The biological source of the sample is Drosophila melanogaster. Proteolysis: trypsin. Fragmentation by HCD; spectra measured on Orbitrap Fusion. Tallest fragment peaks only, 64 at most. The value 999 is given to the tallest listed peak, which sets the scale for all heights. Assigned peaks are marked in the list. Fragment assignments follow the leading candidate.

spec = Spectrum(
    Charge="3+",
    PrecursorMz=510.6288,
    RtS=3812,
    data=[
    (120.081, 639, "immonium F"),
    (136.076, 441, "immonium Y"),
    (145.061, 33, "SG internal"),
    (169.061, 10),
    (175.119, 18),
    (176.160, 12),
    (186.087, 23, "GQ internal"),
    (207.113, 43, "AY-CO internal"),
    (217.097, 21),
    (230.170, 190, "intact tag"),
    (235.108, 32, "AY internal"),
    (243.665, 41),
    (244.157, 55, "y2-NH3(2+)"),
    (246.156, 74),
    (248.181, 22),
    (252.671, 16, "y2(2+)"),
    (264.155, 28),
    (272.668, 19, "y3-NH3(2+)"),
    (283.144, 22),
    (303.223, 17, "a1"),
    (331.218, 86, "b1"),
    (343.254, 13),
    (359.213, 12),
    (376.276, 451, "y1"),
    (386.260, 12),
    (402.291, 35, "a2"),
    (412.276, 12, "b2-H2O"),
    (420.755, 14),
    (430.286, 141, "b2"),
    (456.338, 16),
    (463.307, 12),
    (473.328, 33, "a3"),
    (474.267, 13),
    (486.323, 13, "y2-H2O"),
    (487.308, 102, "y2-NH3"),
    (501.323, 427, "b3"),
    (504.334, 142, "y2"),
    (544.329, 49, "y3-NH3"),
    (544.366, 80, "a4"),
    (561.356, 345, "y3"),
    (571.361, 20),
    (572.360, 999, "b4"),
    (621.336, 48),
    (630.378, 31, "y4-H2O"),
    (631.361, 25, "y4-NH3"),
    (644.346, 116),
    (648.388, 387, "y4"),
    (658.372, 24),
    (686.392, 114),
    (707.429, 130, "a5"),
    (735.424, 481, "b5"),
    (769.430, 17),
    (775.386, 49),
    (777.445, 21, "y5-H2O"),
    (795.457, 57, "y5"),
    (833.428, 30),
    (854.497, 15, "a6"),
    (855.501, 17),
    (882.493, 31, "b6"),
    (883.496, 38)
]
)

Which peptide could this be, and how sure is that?
1. (tmt)-TVAAYFSGQK(tmt) (prob. 99%)